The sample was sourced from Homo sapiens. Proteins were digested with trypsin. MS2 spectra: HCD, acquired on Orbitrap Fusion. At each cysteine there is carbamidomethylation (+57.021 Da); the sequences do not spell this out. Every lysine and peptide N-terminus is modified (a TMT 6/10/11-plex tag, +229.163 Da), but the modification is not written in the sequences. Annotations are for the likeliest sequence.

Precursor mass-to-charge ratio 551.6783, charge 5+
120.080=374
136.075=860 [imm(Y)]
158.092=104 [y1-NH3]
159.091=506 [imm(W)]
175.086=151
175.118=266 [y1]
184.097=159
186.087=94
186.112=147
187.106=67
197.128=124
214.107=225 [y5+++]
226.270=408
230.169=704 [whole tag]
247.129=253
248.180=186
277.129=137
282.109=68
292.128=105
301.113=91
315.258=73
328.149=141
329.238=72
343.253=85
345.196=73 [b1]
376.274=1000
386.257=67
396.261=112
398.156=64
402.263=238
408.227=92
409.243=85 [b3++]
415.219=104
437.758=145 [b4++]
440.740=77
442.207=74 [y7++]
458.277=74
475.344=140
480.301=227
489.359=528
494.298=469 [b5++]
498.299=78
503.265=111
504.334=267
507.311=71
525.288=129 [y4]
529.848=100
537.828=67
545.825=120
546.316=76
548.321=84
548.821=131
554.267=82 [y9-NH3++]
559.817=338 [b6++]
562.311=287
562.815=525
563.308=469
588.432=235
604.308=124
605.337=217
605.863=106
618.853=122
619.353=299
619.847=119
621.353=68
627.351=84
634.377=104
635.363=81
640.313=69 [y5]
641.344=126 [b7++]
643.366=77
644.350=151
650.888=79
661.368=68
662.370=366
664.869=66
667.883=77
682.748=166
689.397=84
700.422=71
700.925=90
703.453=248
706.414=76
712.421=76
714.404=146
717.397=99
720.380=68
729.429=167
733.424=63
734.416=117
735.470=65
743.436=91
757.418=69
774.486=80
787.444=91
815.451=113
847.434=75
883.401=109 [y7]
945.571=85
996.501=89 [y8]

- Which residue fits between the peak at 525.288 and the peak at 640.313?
  Spacing 115.025 -> aspartate (D), residue mass 115.027.

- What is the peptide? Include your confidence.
  DKDGLMYWYQLDQDHNVR
Estimated probability: 99%